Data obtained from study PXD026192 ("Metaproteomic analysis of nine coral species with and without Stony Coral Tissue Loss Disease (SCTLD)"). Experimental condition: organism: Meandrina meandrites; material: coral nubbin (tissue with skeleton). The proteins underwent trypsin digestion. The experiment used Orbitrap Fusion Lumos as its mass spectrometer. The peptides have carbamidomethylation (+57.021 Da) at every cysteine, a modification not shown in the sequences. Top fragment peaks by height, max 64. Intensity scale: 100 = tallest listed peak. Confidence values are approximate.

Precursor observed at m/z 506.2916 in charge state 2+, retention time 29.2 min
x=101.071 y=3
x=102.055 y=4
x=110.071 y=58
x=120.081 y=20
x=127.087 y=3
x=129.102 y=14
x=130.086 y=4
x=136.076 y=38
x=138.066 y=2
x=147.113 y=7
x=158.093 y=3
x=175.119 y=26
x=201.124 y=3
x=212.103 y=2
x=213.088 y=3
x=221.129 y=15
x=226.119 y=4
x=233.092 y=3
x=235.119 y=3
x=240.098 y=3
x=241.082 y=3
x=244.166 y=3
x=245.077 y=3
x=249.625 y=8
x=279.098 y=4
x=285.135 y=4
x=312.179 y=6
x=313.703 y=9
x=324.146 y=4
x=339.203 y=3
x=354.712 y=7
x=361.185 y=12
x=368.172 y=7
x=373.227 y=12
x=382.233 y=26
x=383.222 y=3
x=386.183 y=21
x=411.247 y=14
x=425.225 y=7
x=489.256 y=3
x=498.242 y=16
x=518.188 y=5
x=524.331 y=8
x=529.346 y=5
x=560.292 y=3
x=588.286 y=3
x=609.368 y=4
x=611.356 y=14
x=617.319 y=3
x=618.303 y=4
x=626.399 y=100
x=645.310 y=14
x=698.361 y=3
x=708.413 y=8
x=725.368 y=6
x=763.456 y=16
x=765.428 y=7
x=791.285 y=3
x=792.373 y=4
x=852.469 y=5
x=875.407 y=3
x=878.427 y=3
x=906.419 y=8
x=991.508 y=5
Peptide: TFHPQILR
How sure: 0.95
Calculated mass: 1010.5661 Da
Matched intensity: 52%
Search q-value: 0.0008
Precursor neutral mass: 1010.569 Da
Residues whose order the peaks leave open: T1-F2, Q5-L7
Explained peaks: Q immonium at 101.071; H immonium at 110.071; F immonium at 120.081; y_1-NH3 at 158.093; y_1 at 175.119; a_2 at 221.129; int(PQ) at 226.119; int(HP) at 235.119; int(FH) at 285.135; y_5++ at 313.703; int(PQI) at 339.203; b_3-H2O at 368.172; y_6++ at 382.233; b_3 at 386.183; y_4 at 529.346; y_5-NH3 at 609.368; y_5 at 626.399; y_6 at 763.456
Likely also present: QEYDESGPSIVHR (3+), giving y_2 at 312.179; y_3 at 411.247; y_4 at 524.331; y_6 at 708.413; y_8 at 852.469